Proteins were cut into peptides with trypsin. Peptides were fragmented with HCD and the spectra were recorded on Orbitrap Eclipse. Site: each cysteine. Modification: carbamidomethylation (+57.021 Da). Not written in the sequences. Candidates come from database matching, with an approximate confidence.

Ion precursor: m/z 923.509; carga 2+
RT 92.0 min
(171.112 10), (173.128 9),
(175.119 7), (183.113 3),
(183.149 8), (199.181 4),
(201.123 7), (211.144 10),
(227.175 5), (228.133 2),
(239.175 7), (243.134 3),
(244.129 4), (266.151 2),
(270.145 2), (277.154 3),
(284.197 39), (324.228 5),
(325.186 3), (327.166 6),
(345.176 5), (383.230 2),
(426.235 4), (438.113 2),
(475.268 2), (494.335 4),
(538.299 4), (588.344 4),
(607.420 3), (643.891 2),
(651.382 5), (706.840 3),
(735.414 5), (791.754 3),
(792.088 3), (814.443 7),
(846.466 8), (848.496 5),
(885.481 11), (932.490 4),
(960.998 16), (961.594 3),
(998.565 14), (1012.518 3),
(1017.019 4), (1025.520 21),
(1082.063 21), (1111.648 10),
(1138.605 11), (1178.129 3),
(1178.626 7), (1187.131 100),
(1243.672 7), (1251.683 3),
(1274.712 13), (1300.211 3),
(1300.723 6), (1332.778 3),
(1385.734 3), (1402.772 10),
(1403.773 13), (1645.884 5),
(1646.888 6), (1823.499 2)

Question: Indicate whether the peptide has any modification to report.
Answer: No reportable modification.

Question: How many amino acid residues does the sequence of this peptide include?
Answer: 16 amino acid residues.

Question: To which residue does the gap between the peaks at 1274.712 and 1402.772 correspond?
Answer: Gap: 128.060 | Match: glutamine (Q) | Residue mass: 128.059

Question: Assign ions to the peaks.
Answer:
y1 +R 175.119
y4 +SYI 538.299
y5 +L 651.382
y6 +Y 814.443
y7 +A 885.481
y8 +L 998.565
y9 +L 1111.648
y10 +Y 1274.712
y11 +Q 1402.772
y14 +SGV 1645.884
b2 +TV 201.123
b4 +SG 345.176
y11-NH3 1385.734
b2-H2O 183.113
b3-H2O 270.145
b4-H2O 327.166
b5-H2O 426.235
a2 173.128
internal VSG 244.129
y11 iso1 1403.773
y14 iso1 1646.888

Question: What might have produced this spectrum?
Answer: TVSGVQYLLAYLSYIR
Conf.: 0.99

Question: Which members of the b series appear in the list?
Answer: b2 and b4.

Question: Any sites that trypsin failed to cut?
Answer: None present.